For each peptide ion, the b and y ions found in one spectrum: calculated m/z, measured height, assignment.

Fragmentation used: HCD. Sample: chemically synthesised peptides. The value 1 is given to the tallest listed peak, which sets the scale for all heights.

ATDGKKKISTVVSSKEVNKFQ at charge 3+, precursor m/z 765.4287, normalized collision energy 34
147.076 1.000 y1
173.092 0.345 b2
288.119 0.091 b3
294.145 0.891 y2
345.140 0.182 b4
422.240 0.309 y3
446.748 0.218 y7(2+)
465.274 0.109 b9(2+)
473.235 0.200 b5
515.798 0.236 b10(2+)
533.780 0.146 y9(2+)
536.283 0.455 y4
565.332 0.727 b11(2+)
583.314 0.127 y10(2+)
614.867 0.418 b12(2+)
635.351 0.273 y5
658.383 0.127 b13(2+)
729.425 0.255 b7
764.394 0.291 y6
830.467 0.327 b16(2+)
842.509 0.255 b8
880.002 0.182 b17(2+)
892.489 0.182 y7
911.525 0.127 y16(2+)
929.541 0.164 b9
937.023 0.109 b18(2+)
979.521 0.255 y8
1001.071 0.164 b19(2+)
1030.589 0.109 b10
1066.553 0.509 y9
1129.658 0.164 b11
1165.621 0.255 y10
1228.726 0.127 b12

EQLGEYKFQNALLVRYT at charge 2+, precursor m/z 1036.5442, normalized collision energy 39
258.108 1.000 b2
428.214 0.110 b4
439.230 0.380 y3
538.298 0.190 y4
557.257 0.090 b5
651.382 0.270 y5
764.466 0.260 y6
835.504 0.310 y7
949.547 0.430 y8
1077.605 0.790 y9
1224.674 0.960 y10
1352.769 0.370 y11
1515.832 0.240 y12
1701.896 0.200 y14
1814.980 0.090 y15

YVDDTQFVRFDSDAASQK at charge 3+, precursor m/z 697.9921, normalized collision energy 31
147.113 0.157 y1
263.139 0.243 b2
275.171 0.086 y2
362.203 0.186 y3
378.166 0.057 b3
433.241 0.057 y4
504.278 0.157 y5
562.772 0.043 b9(2+)
612.304 0.043 y11(2+)
619.305 0.014 y6
685.839 0.071 y12(2+)
706.337 0.071 y7
749.868 0.071 y13(2+)
800.392 0.214 y14(2+)
821.364 0.014 y8
857.905 0.157 y15(2+)
915.419 1.000 y16(2+)
964.953 0.200 y17(2+)
968.432 0.029 y9
1124.533 0.057 y10

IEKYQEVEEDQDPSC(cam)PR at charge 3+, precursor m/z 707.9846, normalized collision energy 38
175.119 0.080 y1
243.134 0.040 b2
272.172 0.130 y2
308.647 0.090 y5(2+)
371.229 0.020 b3
432.202 0.060 y3
519.234 0.160 y4
534.292 0.040 b4
616.287 1.000 y5
662.351 0.030 b5
731.314 0.080 y6
791.393 0.040 b6
859.373 0.050 y7
974.400 0.040 y8
1103.442 0.010 y9
1232.485 0.010 y10

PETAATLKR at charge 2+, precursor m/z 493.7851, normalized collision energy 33
175.119 0.340 y1
227.103 0.580 b2
294.695 0.020 y5(2+)
303.214 0.040 y2
328.150 0.160 b3
330.214 0.030 y6(2+)
380.737 0.070 y7(2+)
399.187 0.030 b4
416.298 0.050 y3
445.259 0.050 y8(2+)
470.225 0.030 b5
517.346 0.180 y4
588.383 0.300 y5
659.420 0.340 y6
760.468 1.000 y7
812.451 0.030 b8
889.510 0.410 y8

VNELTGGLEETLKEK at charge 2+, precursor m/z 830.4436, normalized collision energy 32
147.113 0.100 y1
214.119 0.490 b2
276.155 0.100 y2
343.161 0.890 b3
404.250 0.170 y3
456.245 0.100 b4
517.334 0.100 y4
602.825 0.090 y11(2+)
614.314 0.020 b6
618.382 0.140 y5
659.367 0.130 y12(2+)
723.888 0.110 y13(2+)
747.425 0.110 y6
757.391 0.020 b14(2+)
780.909 0.140 y14(2+)
784.420 0.040 b8
876.467 0.200 y7
1046.573 0.200 y9
1103.594 0.710 y10
1204.642 1.000 y11
1317.726 0.230 y12
1446.769 0.100 y13

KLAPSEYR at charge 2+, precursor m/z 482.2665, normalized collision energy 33
175.119 0.060 y1
242.186 0.070 b2
313.223 0.110 b3
326.158 0.090 y5(2+)
338.182 0.200 y2
361.677 0.030 y6(2+)
467.225 0.010 y3
554.257 0.070 y4
626.351 0.030 b6
651.310 0.760 y5
722.347 1.000 y6
835.431 0.580 y7